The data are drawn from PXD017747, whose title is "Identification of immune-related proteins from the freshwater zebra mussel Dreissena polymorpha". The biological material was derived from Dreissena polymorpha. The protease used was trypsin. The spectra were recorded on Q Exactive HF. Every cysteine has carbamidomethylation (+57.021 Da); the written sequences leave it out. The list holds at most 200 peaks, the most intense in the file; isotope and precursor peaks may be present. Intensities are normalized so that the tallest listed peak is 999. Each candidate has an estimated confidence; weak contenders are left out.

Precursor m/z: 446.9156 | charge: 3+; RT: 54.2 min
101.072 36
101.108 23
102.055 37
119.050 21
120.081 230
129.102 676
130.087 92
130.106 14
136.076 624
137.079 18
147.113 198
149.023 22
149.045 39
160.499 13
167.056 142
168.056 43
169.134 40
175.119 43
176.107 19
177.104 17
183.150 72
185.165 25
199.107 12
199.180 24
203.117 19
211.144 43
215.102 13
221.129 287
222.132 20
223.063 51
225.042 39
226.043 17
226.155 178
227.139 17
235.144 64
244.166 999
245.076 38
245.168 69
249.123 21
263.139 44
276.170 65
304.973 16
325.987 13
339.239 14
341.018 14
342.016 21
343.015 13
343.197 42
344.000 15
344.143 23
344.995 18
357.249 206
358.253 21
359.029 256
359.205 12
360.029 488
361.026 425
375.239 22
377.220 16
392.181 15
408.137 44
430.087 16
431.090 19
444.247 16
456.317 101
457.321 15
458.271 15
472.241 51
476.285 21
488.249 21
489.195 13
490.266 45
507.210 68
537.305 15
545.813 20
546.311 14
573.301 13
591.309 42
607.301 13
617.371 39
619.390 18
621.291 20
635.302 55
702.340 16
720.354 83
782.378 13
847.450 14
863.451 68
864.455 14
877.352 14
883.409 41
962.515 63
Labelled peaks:
101.11: imm(K)
102.06: imm(E)
120.08: imm(F)
129.10: y1-H2O
130.09: y1-NH3
130.11: y1-H2O isotope
136.08: imm(Y)
137.08: imm(Y) isotope
147.11: y1
183.15: LP-CO internal
211.14: LP internal
215.10: VD internal
221.13: a2
222.13: a2 isotope
226.16: y2-H2O
227.14: y2-NH3
235.14: YV-CO internal
244.17: y2
245.08: DE internal
245.17: y2 isotope
249.12: b2
263.14: YV internal
276.17: FK internal
339.24: y3-H2O
343.20: KVD internal
344.14: VDE internal
357.25: y3
358.25: y3 isotope
359.21: b3-H2O
375.24: FKV internal
377.22: b3
392.18: EYV internal
408.14: DEY internal
456.32: y4
457.32: y4 isotope
458.27: b4-H2O
472.24: KVDE internal
476.29: b4
490.27: FKVD internal
507.21: VDEY internal
545.81: y9²⁺
546.31: y9²⁺ isotope
573.30: b5-H2O
591.31: b5
702.34: b6-H2O
720.35: b6
863.45: y7
864.46: y7 isotope
883.41: b7
962.52: y8
Best match: TFKVDEYVLPK - firm, 99%
Monoisotopic mass: 1337.7231 Da
Precursor error: +1.4 ppm
Precursor neutral mass: 1337.725 Da
Order not shown by the fragments: T1-F2